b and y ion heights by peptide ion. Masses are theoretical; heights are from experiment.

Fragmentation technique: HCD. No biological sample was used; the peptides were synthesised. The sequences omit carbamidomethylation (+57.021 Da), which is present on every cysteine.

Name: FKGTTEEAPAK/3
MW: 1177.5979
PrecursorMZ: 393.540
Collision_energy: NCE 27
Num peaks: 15
147.11 28 y1
158.10 14 y3++
193.62 9 y4++
218.15 22 y2
276.17 8 b2
315.20 100 y3
332.67 6 b6++
386.24 51 y4
397.19 6 b7++
515.28 59 y5
516.27 18 y10++
535.29 12 b5
644.33 18 y6
664.33 12 b6
793.37 10 b7

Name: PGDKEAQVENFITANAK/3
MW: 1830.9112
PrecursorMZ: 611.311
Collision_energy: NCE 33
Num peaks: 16
147.11 60 y1
155.08 39 b2
270.11 22 b3
332.19 21 y3
398.20 10 b4
403.23 33 y4
413.21 13 b8++
477.73 16 b9++
504.28 100 y5
534.75 15 b10++
617.36 77 y6
726.34 38 b7
764.43 33 y7
825.41 31 b8
878.47 39 y8
1007.52 27 y9

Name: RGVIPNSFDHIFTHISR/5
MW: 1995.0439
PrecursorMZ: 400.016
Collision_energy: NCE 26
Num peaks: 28
175.12 4 y1
205.12 1 y5+++
214.13 6 b2
256.65 7 y4++
262.15 9 y2
307.17 4 y5++
313.20 100 b3
337.52 4 y8+++
375.24 16 y3
375.86 2 y9+++
380.71 6 y6++
424.89 2 y10+++
426.28 39 b4
437.25 5 y7++
453.90 11 y11+++
491.91 5 y12+++
505.78 10 y8++
512.29 11 y4
524.26 17 y13+++
563.29 7 y9++
613.34 16 y5
636.83 6 y10++
680.34 13 y11++
737.37 15 y12++
760.41 28 y6
873.49 9 y7
1010.55 1 y8
1125.58 1 y9

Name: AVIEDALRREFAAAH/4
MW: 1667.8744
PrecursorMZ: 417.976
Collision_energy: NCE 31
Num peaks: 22
156.08 46 y1
171.11 10 b2
227.11 4 y2
284.20 1 b3
298.15 1 y3
369.19 1 y4
381.21 11 y10+++
401.20 1 y7++
419.55 8 y11+++
462.57 19 y12+++
479.25 1 y8++
500.26 100 y13+++
516.26 1 y5
533.29 9 y14+++
571.31 6 y10++
628.83 6 y11++
645.30 1 y6
650.85 1 b11++
686.37 3 b12++
693.35 11 y12++
721.89 4 b13++
749.89 2 y13++

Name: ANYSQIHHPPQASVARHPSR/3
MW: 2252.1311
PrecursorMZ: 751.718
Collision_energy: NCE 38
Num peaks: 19
175.12 14 y1
186.09 16 b2
349.15 3 b3
359.20 3 y3
496.26 3 y4
564.24 2 b5
603.33 13 y11++
651.85 100 y12++
652.36 60 y5
720.38 21 y13++
788.91 15 y14++
814.38 7 b7
845.46 3 y15++
909.49 4 y16++
909.50 4 y8
951.44 3 b8
953.00 4 y17++
1205.65 2 y11
1302.70 3 y12

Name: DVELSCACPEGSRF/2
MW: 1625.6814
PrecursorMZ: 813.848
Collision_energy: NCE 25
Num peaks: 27
166.09 1 y1
215.10 36 b2
322.19 7 y2
344.15 89 b3
409.22 5 y3
426.69 1 y7++
457.23 28 b4
466.24 21 y4
542.22 5 y9++
544.26 17 b5
585.74 8 y10++
595.28 5 y5
642.28 18 y11++
692.34 100 y6
704.29 4 b6
706.80 15 y12++
731.31 2 b13++
756.33 1 y13++
775.33 11 b7
852.37 50 y7
923.40 35 y8
935.36 11 b8
1083.43 41 y9
1161.46 2 b10
1170.47 67 y10
1283.55 15 y11
1412.59 4 y12

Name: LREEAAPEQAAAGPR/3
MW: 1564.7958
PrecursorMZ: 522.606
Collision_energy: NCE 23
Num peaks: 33
175.12 1 y1
236.14 1 y5++
264.64 1 b4++
270.19 1 b2
271.66 2 y6++
272.17 2 y2
300.16 1 b5++
329.19 18 y3
335.68 7 b6++
335.69 7 y7++
384.21 9 b7++
400.23 24 y4
448.73 59 b8++
448.73 59 y9++
471.27 34 y5
484.25 3 y10++
512.76 20 b9++
528.28 2 b4
542.30 35 y6
548.28 30 b10++
583.79 12 b11++
584.29 5 y12++
599.31 8 b5
619.31 4 b12++
647.82 1 b13++
670.35 100 b6
670.36 100 y7
767.40 1 b7
799.41 5 y8
896.45 18 b8
896.46 18 y9
1024.51 3 b9
1095.54 1 b10

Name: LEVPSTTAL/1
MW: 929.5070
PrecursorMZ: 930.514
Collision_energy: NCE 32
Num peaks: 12
203.14 6 y2
243.13 36 b2
304.19 2 y3
342.20 9 b3
405.23 6 y4
439.26 2 b4
526.29 3 b5
589.32 100 y6
627.33 3 b6
688.39 14 y7
728.38 3 b7
799.42 4 b8

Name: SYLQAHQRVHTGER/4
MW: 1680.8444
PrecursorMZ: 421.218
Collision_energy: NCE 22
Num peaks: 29
175.12 1 y1
231.62 1 y4++
251.10 6 b2
300.15 1 y5++
328.18 1 y8+++
350.67 1 b6++
361.18 1 y3
364.19 1 b3
373.86 1 y9+++
397.54 3 y10+++
407.55 1 b10+++
427.73 1 y7++
440.23 7 y11+++
441.23 1 b11+++
460.24 1 b12+++
462.23 1 y4
477.92 100 y12+++
491.76 2 y8++
503.25 1 b13+++
532.28 11 y13+++
542.29 1 b9++
560.29 2 y9++
595.81 6 y10++
599.29 1 y5
610.82 1 b10++
659.84 2 y11++
661.34 1 b11++
698.36 1 y6
716.38 1 y12++

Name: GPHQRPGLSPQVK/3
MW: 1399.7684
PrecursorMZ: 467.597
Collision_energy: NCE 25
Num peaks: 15
147.11 37 y1
155.08 18 b2
246.18 11 y2
288.65 18 b5++
292.14 18 b3
413.25 10 y8++
420.20 5 b4
465.75 17 b9++
491.30 12 y9++
555.32 87 y10++
576.30 11 b5
578.30 78 b11++
623.85 100 y11++
627.84 33 b12++
825.48 7 y8

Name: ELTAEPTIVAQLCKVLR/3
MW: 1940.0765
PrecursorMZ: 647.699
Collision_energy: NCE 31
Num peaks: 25
175.12 2 y1
243.13 7 b2
288.20 1 y2
344.18 2 b3
387.27 1 y3
415.22 1 b4
494.29 3 y8++
515.37 1 y4
543.83 6 y9++
544.26 1 b5
600.37 5 y10++
650.89 5 y11++
675.40 4 y5
699.42 100 y12++
763.94 17 y13++
788.48 4 y6
799.46 14 y14++
849.98 25 y15++
906.52 1 y16++
916.54 7 y7
987.58 13 y8
1086.65 9 y9
1199.73 2 y10
1300.78 1 y11
1397.83 2 y12

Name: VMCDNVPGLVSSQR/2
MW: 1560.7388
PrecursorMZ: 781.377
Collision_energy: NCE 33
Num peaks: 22
175.12 2 y1
231.12 3 b2
303.18 1 y2
391.15 2 b3
422.24 1 y8++
477.24 9 y4
506.17 2 b4
576.31 5 y5
620.22 8 b5
666.32 1 y12++
689.39 1 y6
719.29 5 b6
746.42 4 y7
816.34 1 b7
843.47 100 y8
942.54 5 y9
986.44 1 b9
1056.58 5 y10
1085.51 1 b10
1171.61 6 y11
1331.64 5 y12
1462.68 1 y13

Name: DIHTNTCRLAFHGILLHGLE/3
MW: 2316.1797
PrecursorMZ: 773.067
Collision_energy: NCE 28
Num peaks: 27
148.06 85 y1
229.12 34 b2
261.14 26 y2
318.17 18 y3
366.18 75 b3
455.22 84 y4
467.22 19 b4
494.78 26 y9++
556.27 25 b9++
568.31 26 y5
568.32 26 y10++
591.79 45 b10++
665.32 32 b11++
681.39 20 y6
733.85 43 b12++
762.36 78 b13++
818.44 24 y14++
818.90 68 b14++
851.50 45 y8
875.45 91 b15++
925.99 38 y16++
931.99 96 b16++
976.51 100 y17++
988.56 20 y9
1000.52 34 b17++
1045.04 36 y18++
1085.57 17 b19++

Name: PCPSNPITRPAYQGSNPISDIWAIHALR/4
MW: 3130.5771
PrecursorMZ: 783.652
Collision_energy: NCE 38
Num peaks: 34
175.12 21 y1
248.65 14 y4++
258.09 100 b2
288.20 8 y2
305.20 4 y5++
340.71 4 y6++
359.24 22 y3
433.75 11 y7++
442.18 3 b4
490.30 4 y8++
496.30 39 y4
512.26 4 b9++
556.22 17 b5
591.32 2 y10++
593.32 3 y16+++
596.30 4 b11++
609.38 30 y5
677.83 6 b12++
680.42 57 y6
696.39 5 y12++
741.86 4 b13++
770.37 7 b14++
813.89 7 b15++
825.44 3 y15++
866.50 71 y7
870.91 19 b16++
979.58 19 y8
1023.50 4 b9
1077.01 4 b20++
1094.61 15 y9
1181.64 60 y10
1288.69 7 y23++
1294.73 6 y11
1391.78 14 y12